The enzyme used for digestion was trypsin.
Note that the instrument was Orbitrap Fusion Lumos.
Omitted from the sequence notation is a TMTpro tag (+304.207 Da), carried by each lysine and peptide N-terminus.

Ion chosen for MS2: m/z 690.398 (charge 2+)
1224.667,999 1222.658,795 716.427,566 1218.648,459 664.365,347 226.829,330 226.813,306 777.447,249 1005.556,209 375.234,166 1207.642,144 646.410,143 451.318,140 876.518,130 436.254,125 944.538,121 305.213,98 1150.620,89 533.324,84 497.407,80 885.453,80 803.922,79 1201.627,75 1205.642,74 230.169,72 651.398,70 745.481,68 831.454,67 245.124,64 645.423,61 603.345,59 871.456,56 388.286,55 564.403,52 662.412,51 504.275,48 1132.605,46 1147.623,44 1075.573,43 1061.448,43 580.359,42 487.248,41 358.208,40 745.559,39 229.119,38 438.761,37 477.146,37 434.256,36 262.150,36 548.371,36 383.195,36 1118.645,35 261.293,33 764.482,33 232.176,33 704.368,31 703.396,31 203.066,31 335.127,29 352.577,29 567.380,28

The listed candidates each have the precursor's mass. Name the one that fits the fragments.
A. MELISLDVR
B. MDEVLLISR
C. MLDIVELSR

Pick C, MLDIVELSR. Counting the matched b and y ions gives 2 for A, 6 for B and 13 for C.

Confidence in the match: 0.99
Fragment ions: 262.150 [y2+] | 375.234 [y3+] | 504.275 [y4+] | 603.345 [y5+] | 716.427 [y6+] | 831.454 [y7+] | 944.538 [y8+] | 436.254 [b1+] | 664.365 [b3+] | 777.447 [b4+] | 876.518 [b5+] | 1005.556 [b6+] | 1118.645 [b7+] | 245.124 [y2-NH3+] | 358.208 [y3-NH3+] | 487.248 [y4-NH3+] | 305.213 [whole tag]